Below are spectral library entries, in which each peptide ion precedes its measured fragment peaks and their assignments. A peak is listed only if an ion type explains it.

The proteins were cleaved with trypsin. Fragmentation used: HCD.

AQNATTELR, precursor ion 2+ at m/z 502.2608
```
158.092   0.03 (y1-NH3)
175.119   0.18 (y1)
183.076   0.24 (b2-NH3)
186.087   0.03 (internal-NA)
200.102   0.40 (b2)
271.176   0.10 (y2-NH3)
288.202   0.13 (y2)
297.121   0.03 (b3-NH3)
314.145   0.04 (b3)
417.247   0.11 (y3)
457.737   0.03 (y8-H2O^2)
458.239   0.03 (y8-H2O^2+i)
518.290   0.12 (y4)
619.338   0.28 (y5)
690.378   0.26 (y6)
786.408   0.03 (y7-H2O)
787.398   0.12 (y7-NH3)
804.417   1.00 (y7)
915.454   0.12 (y8-NH3)
```
Estimated probability: 99%

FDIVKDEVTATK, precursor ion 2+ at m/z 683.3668
```
147.113   0.53 (y1)
235.108   0.15 (a2)
248.160   0.45 (y2)
263.102   1.00 (b2)
319.198   0.12 (y3)
376.189   0.55 (b3)
420.244   0.36 (y4)
552.321   0.15 (y10^2)
763.381   0.50 (y7)
891.478   0.98 (y8)
946.477   0.12 (b8)
990.543   0.63 (y9)
```
Estimated probability: 99%

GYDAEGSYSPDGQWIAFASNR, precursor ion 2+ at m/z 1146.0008
```
159.076   0.03 (internal-AS)
175.119   0.07 (y1)
187.072   0.06 (internal-DA)
193.097   0.14 (a2)
221.092   0.08 (b2)
258.109   0.03 (internal-AEG)
289.162   0.04 (y2)
336.119   0.22 (b3)
373.137   0.08 (internal-DAEG)
376.192   0.18 (y3)
398.170   0.08 (internal-PDGQ)
407.157   0.07 (b4)
447.230   0.35 (y4)
508.204   0.03 (a5)
536.200   0.06 (b5)
594.300   0.30 (y5)
662.247   0.10 (b7-H2O)
665.337   0.61 (y6)
680.253   0.07 (b7)
778.422   0.22 (y7)
825.304   0.04 (b8-H2O)
912.329   0.03 (b9-H2O)
964.496   0.23 (y8)
1149.581   0.34 (y10)
1264.599   0.06 (y11)
1344.620   0.08 (y12-NH3)
1361.659   1.00 (y12)
1430.678   0.03 (y13-H2O)
1448.696   0.55 (y13)
1449.695   0.59 (y13+i)
1611.753   0.25 (y14)
1698.781   0.10 (y15)
1699.779   0.13 (y15+i)
1755.813   0.23 (y16)
1884.853   0.08 (y17)
```
Estimated probability: 99%